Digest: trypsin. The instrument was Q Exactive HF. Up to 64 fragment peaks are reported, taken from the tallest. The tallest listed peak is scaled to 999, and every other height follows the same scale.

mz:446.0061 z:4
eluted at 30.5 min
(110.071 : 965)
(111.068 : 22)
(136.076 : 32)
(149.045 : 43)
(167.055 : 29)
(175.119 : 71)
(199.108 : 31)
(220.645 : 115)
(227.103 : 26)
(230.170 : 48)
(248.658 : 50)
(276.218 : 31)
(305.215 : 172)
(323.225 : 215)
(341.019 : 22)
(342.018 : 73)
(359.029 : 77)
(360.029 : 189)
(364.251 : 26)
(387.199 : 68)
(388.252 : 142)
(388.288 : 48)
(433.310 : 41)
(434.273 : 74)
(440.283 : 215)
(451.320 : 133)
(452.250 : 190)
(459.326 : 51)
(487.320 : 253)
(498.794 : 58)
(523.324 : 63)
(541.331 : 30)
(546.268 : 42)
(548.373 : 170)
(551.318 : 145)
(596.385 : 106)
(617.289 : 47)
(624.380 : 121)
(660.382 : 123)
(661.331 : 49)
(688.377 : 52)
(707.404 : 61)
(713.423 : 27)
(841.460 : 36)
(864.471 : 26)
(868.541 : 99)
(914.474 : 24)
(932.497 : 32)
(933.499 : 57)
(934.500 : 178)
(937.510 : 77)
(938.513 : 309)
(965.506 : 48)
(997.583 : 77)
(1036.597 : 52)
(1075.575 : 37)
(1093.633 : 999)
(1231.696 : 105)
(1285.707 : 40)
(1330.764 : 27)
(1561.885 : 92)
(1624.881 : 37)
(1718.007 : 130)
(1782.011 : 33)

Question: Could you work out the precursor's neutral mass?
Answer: From (m/z − 1.00728) × 4 we get 1779.995 Da.

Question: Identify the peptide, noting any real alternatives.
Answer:
#1 [TMTpro]-M[Oxidation]VHPEYRPK[TMTpro] (confidence 0.99)

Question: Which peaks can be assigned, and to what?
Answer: y6 1093.63; immonium H 110.07; b2-CH4SO 487.32; b1 452.25; tag ion 305.22; y2 548.37; b2 551.32; y1 451.32; a3 660.38; b3-CH4SO 624.38; y4^2 434.27; a2 523.32; y5^2 498.79; b3 688.38; int PEYR 546.27; y1-H2O 433.31; immonium Y 136.08; int PE-CO 199.11; int PE 227.10; b5 914.47

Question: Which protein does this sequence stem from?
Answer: Casein kinase II subunit beta (Csnk2b, P67874), residues 169 to 177.